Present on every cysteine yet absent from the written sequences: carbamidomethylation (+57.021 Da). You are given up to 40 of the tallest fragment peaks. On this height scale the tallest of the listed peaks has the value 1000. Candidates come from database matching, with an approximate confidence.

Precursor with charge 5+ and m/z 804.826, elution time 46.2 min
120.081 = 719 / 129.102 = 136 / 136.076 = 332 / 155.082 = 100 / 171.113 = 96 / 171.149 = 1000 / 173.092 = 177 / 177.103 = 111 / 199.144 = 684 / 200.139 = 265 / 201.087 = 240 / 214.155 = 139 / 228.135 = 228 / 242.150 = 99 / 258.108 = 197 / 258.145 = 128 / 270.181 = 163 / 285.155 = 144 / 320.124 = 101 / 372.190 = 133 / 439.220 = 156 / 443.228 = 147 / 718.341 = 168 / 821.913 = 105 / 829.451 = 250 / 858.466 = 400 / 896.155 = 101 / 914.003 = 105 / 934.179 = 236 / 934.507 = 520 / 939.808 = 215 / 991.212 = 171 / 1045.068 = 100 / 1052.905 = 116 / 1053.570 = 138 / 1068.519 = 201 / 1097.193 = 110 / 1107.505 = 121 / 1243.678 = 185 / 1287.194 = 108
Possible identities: {"VVAEGFDFANGINISPDGKYVYIAELLAHKIHVYEK": "90%"}
Elemental formula: C188H283N45O53 | Protein match: Serum paraoxonase/arylesterase 1 (PON1, P27169) | Organism: Homo sapiens | Measured neutral mass: 4019.094 Da | Order not fixed by the main ion series: E4-D7, F8-G11, P16-K19, Y20-V21, Y22-A28, H29-V33, Y34-K36
Fragment matches: 439.220 is y3 | 1053.570 is y8 | 914.003 is y15(2+) | 1045.068 is y17(2+) | 1243.678 is y21(2+) | 829.451 is y21(3+) | 1287.194 is y22(2+) | 858.466 is y22(3+) | 896.155 is y23(3+) | 934.179 is y24(3+) | 199.144 is b2 | 270.181 is b3 | 718.341 is b7 | 1107.505 is b11 | 129.102 is y1-H2O | 258.145 is y2-H2O | 171.149 is a2 | 171.113 is int. VA | 173.092 is int. AE-CO | 200.139 is int. IN-CO | 201.087 is int. AE | 228.135 is int. IN | 258.108 is int. AEG | 285.155 is int. NGI | 320.124 is int. GFD | 120.081 is imm F | 136.076 is imm Y | 934.507 is y24(3+) isotope

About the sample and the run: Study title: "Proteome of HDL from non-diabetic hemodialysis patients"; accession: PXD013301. The sample is from Homo sapiens. HDL isolated from EDTA plasma by stepwise KBr density-gradient ultracentrifugation; reduced, alkylated, trypsin-digested, C18 desalted; nano-RSLC C18 coupled to Q Exactive HF, Top 20 HCD data-dependent acquisition, label-free quantification. Experimental condition: material: HDL from plasma; clinical group: hemodialysis, non-diabetic. Digest: trypsin.